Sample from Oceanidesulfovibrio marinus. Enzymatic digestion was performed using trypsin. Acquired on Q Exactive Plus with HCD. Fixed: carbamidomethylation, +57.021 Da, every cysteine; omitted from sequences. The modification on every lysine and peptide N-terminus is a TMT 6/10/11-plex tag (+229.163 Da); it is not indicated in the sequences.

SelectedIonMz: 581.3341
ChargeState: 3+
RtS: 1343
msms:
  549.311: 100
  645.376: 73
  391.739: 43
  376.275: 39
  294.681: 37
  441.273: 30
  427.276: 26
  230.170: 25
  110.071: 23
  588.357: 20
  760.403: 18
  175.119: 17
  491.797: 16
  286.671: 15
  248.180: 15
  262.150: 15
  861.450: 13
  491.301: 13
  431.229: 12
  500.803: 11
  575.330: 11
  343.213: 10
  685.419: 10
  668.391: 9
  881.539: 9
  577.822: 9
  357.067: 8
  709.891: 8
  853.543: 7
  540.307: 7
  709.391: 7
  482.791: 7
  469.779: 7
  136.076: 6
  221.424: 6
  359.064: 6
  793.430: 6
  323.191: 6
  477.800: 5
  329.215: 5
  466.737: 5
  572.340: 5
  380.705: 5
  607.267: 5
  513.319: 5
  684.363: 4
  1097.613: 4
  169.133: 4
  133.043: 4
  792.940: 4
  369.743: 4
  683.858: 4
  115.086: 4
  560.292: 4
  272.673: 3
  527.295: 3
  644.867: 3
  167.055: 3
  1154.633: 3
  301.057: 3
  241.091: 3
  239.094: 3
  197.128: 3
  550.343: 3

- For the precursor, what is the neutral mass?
  With 1.00728 as the proton mass, (m/z − 1.00728) × 3 = 1740.980 Da.

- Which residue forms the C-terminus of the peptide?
  Residue: lysine (K).

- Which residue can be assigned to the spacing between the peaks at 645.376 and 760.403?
  Subtraction gives 115.027, which matches the residue mass of asparagine (N) with deamidation (115.027).

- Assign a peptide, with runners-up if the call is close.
  1. RGELPVTN[Deamidated]GPDK | 0.99

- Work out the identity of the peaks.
  * 376.275 = y1 +K
* 491.301 = y2 +D
* 588.357 = y3 +P
* 294.681 = y3^2+
* 645.376 = y4 +G
* 323.191 = y4^2+
* 760.403 = y5 +N[Deamidated]
* 380.705 = y5^2+
* 861.450 = y6 +T
* 431.229 = y6^2+
* 572.340 = b3 +RGE
* 286.671 = b3^2+
* 685.419 = b4 +L
* 343.213 = b4^2+
* 391.739 = b5^2+ +P
* 881.539 = b6 +V
* 441.273 = b6^2+
* 491.797 = b7^2+ +T
* 1097.613 = b8 +N[Deamidated]
* 549.311 = b8^2+
* 1154.633 = b9 +G
* 577.822 = b9^2+
* 683.858 = b11^2+ +PD
* 668.391 = b4-17
* 482.791 = b7-18^2+
* 540.307 = b8-18^2+
* 853.543 = a6
* 575.330 = precursor-18^3+
* 169.133 = int(PV-28)
* 197.128 = int(PV)
* 230.170 = whole tag
* 684.363 = b11^2+ 13C

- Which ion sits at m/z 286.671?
  The ion b3^2+ accounts for m/z 286.671: the first 3 residues (RGE), charge 2+.

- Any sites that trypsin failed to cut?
  Yes; the enzyme missed 1, after R1.

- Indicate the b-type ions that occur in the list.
  b3, b4, b5, b6, b7, b8, b9 and b11.

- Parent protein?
  Dinitrogenase iron-molybdenum cofactor biosynthesis protein (DQK91_17270, A0A6P1ZC03), residues 104 to 115.